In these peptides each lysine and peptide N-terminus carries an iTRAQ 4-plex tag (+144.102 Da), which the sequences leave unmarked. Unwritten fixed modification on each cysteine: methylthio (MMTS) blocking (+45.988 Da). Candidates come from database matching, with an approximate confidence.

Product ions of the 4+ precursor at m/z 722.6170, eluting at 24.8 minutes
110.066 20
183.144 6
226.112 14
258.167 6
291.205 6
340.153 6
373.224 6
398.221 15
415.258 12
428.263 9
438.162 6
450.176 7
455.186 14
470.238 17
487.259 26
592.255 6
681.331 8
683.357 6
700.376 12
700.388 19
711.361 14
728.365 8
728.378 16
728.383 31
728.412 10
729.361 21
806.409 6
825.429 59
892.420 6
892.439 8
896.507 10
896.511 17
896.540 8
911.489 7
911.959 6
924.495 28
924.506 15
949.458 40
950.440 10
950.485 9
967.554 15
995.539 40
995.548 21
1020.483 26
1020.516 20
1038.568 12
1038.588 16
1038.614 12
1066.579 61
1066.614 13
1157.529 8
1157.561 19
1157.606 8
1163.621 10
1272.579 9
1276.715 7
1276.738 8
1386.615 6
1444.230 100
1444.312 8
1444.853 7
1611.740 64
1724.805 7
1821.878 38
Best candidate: NRPSEPVAAPLPQNDHAGYGGQPAGSR, probability 99%
Modifications: only the fixed ones | Molecular formula: C120[13C]3H191N40[15N]O40 | Monoisotopic mass: 2886.4243 Da | Error: +5.0 ppm | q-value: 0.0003 | Order not shown by the fragments: N1-R2, P3-E5, P12-Q13, G20-Q22, P23-R27
Annotated peaks: y5 (487.26); y8 (729.36); y9 (892.42); y10 (949.46); y11 (1020.48); y12 (1157.53); y13 (1272.58); y14 (1386.62); y16 (1611.74); y17 (1724.81); y18 (1821.88); b2 (415.26); b5 (728.38); b6 (825.43); b7 (924.51); b8 (995.54); b9 (1066.58); b10 (1163.62); b11 (1276.72); y5-NH3 (470.24); b2-NH3 (398.22); b5-NH3 (711.36); a5 (700.39); a7 (896.51); a9 (1038.59); int PQND (455.19)

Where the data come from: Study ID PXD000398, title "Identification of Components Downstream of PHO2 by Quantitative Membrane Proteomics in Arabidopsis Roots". The sample is from Arabidopsis thaliana. The study searched for proteins downstream of the ubiquitin-conjugating enzyme PHO2 in Arabidopsis roots. It used iTRAQ-labelled quantitative membrane proteomics, comparing wild type and the pho2 mutant under two phosphate growth conditions, with SCX-fractionated replicate sets. Sample details: material: root; fraction: SCX fraction 48. Protease for the digest: trypsin. The mass spectrometer was TripleTOF 5600.